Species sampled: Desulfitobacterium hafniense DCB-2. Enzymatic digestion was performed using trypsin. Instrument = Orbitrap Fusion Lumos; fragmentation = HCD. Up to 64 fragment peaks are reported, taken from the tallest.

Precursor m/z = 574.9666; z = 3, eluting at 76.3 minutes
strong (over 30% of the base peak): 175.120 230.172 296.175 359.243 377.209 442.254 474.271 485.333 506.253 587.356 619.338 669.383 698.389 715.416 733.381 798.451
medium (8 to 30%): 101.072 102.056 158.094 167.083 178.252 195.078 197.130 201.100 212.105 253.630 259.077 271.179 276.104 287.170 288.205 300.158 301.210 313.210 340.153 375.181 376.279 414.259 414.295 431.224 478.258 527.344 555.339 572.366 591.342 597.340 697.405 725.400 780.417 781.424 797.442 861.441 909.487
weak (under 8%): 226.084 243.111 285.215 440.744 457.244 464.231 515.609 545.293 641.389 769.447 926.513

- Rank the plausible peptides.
  (tmt)-M(ox)EINQM(ox)QLDALR
Confidence: 99%
Also possible: none found

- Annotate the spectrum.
  101.072 imm(Q), 102.056 imm(E), 158.094 y(1)-NH3+, 175.120 y(1)+, 230.172 whole tag, 243.111 internal NQ, 271.179 y(2)-NH3+, 276.104 internal QM(ox), 288.205 y(2)+, 300.158 internal LDA, 359.243 y(3)+, 377.209 b(1)+, 442.254 b(2)-CH4SO+, 457.244 y(4)-NH3+, 474.271 y(4)+, 478.258 a(2)+, 506.253 b(2)+, 555.339 b(3)-CH4SO+, 587.356 y(5)+, 591.342 a(3)+, 619.338 b(3)+, 669.383 b(4)-CH4SO+, 697.405 y(6)-H2O+, 698.389 y(6)-NH3+, 715.416 y(6)+, 733.381 b(4)+, 797.442 b(5)-CH4SO+, 798.451 y(7)-CH4SO+, 861.441 b(5)+, 926.513 y(8)-CH4SO+

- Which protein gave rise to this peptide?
  CheC, inhibitor of MCP methylation (Dhaf_4130, B8FTP7), residues 1 to 12.

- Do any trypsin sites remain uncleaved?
  Missed cleavages: none.

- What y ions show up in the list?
  y1, y2, y3, y4, y5 and y6.

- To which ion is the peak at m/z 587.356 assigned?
  m/z 587.356 corresponds to y(5)+, i.e. the last 5 residues (LDALR), charge 1+.